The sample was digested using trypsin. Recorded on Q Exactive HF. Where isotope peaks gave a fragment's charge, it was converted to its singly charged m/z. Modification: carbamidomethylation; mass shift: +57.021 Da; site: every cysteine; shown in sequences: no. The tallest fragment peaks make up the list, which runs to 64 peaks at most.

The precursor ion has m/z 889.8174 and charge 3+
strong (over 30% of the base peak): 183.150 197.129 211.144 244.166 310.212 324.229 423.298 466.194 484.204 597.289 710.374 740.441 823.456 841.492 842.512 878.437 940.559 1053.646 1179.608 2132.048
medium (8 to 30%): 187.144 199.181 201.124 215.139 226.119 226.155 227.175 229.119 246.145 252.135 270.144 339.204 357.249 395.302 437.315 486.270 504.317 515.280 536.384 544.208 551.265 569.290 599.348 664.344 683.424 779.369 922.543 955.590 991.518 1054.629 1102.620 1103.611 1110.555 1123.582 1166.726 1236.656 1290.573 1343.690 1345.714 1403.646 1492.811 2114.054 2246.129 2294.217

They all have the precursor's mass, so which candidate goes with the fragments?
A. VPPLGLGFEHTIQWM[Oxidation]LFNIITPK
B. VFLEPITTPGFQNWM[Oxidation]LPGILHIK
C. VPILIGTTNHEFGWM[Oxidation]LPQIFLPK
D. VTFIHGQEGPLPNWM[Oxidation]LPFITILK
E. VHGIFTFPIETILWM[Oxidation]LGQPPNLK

Candidate C. b and y ion matches: 2 for A, 0 for B, 14 for C, 3 for D and 1 for E.

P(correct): 99%
Identified fragments: y2 = 244.17; y3 = 357.25; y4 = 504.32; y7 = 842.51; y8 = 955.59; y9 = 1102.62; y11 = 1345.71; y12 = 1492.81; y18 = 2132.05; y20(2+) = 1179.61; b2 = 197.13; b3 = 310.21; b4 = 423.30; b5 = 536.38; y2-H2O = 226.16; y18-H2O = 2114.05; b10-NH3(2+) = 515.28; a4 = 395.30; int. PIL = 324.23; int. LPQ = 339.20; int. PILI = 437.32; int. PQIF = 486.27